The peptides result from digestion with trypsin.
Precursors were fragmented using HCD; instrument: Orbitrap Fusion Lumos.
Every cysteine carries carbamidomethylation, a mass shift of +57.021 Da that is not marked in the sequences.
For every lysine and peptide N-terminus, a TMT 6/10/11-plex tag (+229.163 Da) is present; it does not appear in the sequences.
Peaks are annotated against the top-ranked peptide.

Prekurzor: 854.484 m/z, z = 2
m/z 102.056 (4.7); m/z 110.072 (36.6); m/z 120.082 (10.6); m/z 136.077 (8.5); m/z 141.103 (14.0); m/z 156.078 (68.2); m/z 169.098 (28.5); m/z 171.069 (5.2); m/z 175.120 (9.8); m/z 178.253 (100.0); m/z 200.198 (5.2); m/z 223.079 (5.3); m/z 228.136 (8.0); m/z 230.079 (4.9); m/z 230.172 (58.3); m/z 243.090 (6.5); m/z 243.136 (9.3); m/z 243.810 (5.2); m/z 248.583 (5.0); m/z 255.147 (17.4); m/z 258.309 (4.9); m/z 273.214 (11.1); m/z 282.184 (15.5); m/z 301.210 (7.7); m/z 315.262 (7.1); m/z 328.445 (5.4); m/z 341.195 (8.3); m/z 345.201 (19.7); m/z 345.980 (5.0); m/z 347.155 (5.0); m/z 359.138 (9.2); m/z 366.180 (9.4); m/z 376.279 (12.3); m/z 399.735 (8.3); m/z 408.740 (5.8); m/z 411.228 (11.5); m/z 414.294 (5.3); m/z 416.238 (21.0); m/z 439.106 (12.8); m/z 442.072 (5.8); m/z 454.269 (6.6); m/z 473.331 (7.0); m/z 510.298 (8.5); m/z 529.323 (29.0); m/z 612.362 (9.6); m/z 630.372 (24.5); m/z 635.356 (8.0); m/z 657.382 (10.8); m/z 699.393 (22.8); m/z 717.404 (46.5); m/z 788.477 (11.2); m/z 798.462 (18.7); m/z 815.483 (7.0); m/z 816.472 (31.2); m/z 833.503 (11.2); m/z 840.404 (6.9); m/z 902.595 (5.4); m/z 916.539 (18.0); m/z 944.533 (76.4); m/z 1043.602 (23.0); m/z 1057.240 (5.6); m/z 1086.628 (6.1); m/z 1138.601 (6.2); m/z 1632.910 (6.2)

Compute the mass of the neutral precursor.
1706.953 Da, from (m/z − 1.00728) × 2.

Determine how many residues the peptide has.
Residue count: 14.

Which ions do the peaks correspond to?
102.056 -> E immonium | 110.072 -> H immonium | 141.103 -> PA-CO internal | 156.078 -> y1 | 169.098 -> PA internal | 228.136 -> VQ internal | 230.172 -> cleaved tag | 243.136 -> IE internal | 255.147 -> y2 | 282.184 -> PAI internal | 345.201 -> b1 | 366.180 -> y3-H2O | 411.228 -> PAIE internal | 416.238 -> b2 | 510.298 -> PAIEV internal | 529.323 -> b3 | 612.362 -> b4-H2O | 630.372 -> b4 | 699.393 -> b5-H2O | 717.404 -> b5 | 788.477 -> a6 | 798.462 -> b6-H2O | 816.472 -> b6 | 916.539 -> a7 | 944.533 -> b7 | 1043.602 -> b8

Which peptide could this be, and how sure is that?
{"DAITSVQVPAIEVH": 0.99}

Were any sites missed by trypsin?
The peptide contains none.

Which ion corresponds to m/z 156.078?
m/z 156.078 is identified as y1, representing the last residue (H), charge 1+.

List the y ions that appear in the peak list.
y1 and y2.

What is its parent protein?
3-dehydroquinate dehydratase (aroQ, B8FQ77), residues 86 to 99.